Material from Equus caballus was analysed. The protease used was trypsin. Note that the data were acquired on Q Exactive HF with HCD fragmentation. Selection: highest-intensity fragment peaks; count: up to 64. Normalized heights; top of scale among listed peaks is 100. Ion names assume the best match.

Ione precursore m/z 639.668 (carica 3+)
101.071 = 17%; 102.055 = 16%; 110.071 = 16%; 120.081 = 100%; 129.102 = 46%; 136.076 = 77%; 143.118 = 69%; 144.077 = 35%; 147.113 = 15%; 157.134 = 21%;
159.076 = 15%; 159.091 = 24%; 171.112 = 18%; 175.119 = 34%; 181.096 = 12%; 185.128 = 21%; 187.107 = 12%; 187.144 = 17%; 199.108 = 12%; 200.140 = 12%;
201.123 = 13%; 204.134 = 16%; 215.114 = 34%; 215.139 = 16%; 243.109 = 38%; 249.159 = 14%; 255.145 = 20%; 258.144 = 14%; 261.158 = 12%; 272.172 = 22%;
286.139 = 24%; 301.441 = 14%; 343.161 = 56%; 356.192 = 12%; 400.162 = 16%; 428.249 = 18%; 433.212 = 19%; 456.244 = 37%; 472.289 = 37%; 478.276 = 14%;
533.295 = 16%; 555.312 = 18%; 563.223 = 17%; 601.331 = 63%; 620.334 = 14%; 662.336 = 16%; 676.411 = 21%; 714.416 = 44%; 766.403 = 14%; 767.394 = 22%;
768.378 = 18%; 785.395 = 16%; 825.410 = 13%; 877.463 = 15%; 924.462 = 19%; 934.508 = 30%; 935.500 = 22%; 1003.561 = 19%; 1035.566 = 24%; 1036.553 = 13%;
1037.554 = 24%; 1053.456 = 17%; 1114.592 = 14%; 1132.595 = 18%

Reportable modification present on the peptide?
Yes, the peptide carries carbamidomethylation on the N-terminus.

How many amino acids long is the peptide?
It contains 17 residues.

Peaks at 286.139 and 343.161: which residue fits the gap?
The separation is 57.022, consistent with glycine (G) at residue mass 57.021.

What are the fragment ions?
y1 (175.12), y2 (272.17), y4 (472.29), y5 (601.33), y6 (714.42), y7 (877.46), y8 (934.51), y10 (1132.60), b1 (171.11), b2 (286.14), b3 (343.16), b4 (456.24), b5 (555.31), b7 (785.40), y2-NH3 (255.15), y10-H2O (1114.59), b7-H2O (767.39), a1 (143.12), a2 (258.14), a4 (428.25), int. TG (159.08), int. TP-H2O (181.10), int. TP (199.11), int. SL (201.12), imm E (102.06), imm Y (136.08)

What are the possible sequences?
(+57.02)-LDGLVETPTGYIESLPR
Confidence in the match: 0.85
Alternative assignments: LD(+57.02)GLVETPTGYIESLPR (prob. 0.05)
The fragments leave the site open.

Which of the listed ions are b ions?
b1, b2, b3, b4, b5 and b7.

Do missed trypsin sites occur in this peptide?
There are none.

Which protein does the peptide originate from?
Nucleosome assembly protein 1 like 1 (NAP1L1, F7CC77), residues 56 to 72; number of other genes with the same peptide: 1.